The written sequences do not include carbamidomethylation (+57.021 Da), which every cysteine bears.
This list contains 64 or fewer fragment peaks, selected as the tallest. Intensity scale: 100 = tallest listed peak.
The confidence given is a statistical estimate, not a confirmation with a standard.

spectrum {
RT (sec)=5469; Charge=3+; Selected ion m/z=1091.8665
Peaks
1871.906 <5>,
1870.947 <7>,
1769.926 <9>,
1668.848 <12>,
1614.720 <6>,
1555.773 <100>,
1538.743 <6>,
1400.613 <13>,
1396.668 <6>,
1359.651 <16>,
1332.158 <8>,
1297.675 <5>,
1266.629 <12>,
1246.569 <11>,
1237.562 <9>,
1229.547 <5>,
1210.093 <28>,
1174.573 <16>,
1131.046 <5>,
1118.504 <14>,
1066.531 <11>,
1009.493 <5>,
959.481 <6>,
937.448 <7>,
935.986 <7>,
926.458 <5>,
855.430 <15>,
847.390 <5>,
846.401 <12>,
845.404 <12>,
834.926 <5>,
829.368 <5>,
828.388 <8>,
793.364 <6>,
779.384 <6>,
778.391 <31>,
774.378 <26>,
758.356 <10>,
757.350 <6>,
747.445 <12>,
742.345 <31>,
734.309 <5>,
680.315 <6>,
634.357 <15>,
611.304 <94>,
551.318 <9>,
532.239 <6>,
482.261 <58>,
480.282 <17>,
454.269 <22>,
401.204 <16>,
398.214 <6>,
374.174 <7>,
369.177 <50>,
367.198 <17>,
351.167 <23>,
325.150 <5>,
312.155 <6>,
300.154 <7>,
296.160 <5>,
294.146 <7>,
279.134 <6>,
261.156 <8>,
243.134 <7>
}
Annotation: 1555.773: y13, 611.304: b6, 482.261: b5, 369.177: b4, 778.391: y13^2+, 742.345: b7, 1210.093: y21^2+, 351.167: b4-H2O, 454.269: a5, 1174.573: y20^2+, 401.204: int. TGLE, 1359.651: y11, 855.430: b8, 1118.504: y9, 1668.848: y14, 846.401: y7 M+1, 845.404: y7, 1266.629: y22^2+, 1066.531: y18^2+, 1246.569: y10, 758.356: y6, 1769.926: y15, 261.156: y2, 1332.158: y23^2+, 294.146: b3-H2O, 243.134: int. LE, 935.986: y16^2+, 1870.947: y16, 374.174: int. LEM, 300.154: int. GLE, 398.214: y3, 1538.743: y13-NH3, 1396.668: y24^2+, 312.155: b3, 1131.046: y19^2+, 834.926: y14^2+, 926.458: b9, 1229.547: y10-NH3
ID: [-17.0265]-QVTGLEMIASENFTTLPVLQCLSSCLHNK
Conf.: very strong
Competing matches: none
PTMs: cyclisation to pyroglutamate on the N-terminus
Formula: C141H229N37O46S3
Monoisotopic mass: 3272.5880 Da
Precursor mass error: -3.1 ppm
Matched intensity: 76%
Protein's organism: Psylliodes chrysocephalus

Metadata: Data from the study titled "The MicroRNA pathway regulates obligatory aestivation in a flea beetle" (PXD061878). Taxonomy: Psylliodes chrysocephalus. Sample details: material: whole body, adult females (pool of 4). The protease here was trypsin. Mass spectrometer Q Exactive, fragmentation HCD.